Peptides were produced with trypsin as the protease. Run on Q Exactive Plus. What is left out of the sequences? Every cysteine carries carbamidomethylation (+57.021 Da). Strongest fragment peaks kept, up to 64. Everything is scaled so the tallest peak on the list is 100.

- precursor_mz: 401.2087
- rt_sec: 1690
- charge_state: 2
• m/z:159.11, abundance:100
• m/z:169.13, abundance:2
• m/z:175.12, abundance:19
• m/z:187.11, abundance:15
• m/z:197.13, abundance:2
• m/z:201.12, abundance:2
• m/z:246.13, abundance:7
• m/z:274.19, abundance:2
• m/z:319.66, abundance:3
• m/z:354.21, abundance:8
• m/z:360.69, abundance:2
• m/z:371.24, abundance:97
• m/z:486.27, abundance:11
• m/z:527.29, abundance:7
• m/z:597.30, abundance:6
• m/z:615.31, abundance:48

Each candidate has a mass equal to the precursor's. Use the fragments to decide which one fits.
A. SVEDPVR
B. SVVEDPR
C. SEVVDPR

A; SVEDPVR.

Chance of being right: 99%
Peak assignments: 159.11 = a(2), 371.24 = y(3), 615.31 = y(5), 175.12 = y(1), 187.11 = b(2), 486.27 = y(4), 354.21 = y(3)-NH3, 597.30 = y(5)-H2O, 169.13 = internal PV-CO, 197.13 = internal PV, 274.19 = y(2)